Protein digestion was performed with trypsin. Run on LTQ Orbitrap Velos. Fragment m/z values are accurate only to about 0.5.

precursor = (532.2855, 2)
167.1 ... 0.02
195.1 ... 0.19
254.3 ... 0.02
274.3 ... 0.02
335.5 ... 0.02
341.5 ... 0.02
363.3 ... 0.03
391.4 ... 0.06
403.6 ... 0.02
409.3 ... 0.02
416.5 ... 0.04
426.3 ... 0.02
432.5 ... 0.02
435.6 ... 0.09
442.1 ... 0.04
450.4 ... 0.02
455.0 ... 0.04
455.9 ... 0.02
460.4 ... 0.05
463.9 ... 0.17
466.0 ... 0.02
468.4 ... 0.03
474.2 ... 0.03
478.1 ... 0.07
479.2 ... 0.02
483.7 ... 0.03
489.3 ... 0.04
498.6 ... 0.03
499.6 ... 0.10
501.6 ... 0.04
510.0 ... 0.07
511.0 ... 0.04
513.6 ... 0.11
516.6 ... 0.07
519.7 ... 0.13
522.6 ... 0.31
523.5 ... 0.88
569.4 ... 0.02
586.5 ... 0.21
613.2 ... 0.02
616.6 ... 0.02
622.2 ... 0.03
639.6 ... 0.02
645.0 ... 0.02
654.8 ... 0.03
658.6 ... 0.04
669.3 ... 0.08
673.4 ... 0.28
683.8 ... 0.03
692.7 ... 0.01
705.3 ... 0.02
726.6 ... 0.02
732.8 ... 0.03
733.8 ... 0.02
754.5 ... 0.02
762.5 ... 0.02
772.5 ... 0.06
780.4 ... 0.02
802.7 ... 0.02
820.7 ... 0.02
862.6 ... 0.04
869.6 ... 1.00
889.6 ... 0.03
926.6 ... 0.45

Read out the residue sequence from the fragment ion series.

Precursor: m/z 532.2855; charge: 2+; neutral mass: 1062.556 Da.

y ions in order from the C-terminus, measured from water plus a proton (19.018):
y? 489.3: +470.3 = a gap that this step does not resolve
y? 586.5: +97.2 = P
y? 673.4: +86.9 = S
y? 772.5: +99.1 = V
y? 869.6: +97.1 = P
y? 926.6: +57.0 = G
How far from the last y ion to MH+? 137.0 = H

b series, read from the N-terminus, beginning at a proton (1.007):
b2 195.1: +194.1 = possibly G + H, or P + P
b4 391.4: +196.3 = possibly P + V
b? 889.6: +498.2 = a gap that this step does not resolve
Remainder from the last b ion to MH+ minus water: 156.0 = R

From b 889.6, y 489.3 and the neutral mass: 314.3 = possibly K/Q + W

The steps fix HGPVSP[314.3 Da]R, where a mass stands for residues that they leave open.

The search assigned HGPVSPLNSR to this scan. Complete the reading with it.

Gap 314.3 -> LNS (314.159)
Its calculated mass is 1062.557 Da, and the precursor gives 1062.556.

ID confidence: secure
Annotated peaks:
- b2, 195.1
- a4, 363.3
- b4, 391.4
- y8^2, 435.6
- b5-H2O, 460.4
- y9^2, 463.9
- y4, 489.3
- prec-H2O^2, 523.5
- y5, 586.5
- y6, 673.4
- y7, 772.5
- y8, 869.6
- b9, 889.6
- y9, 926.6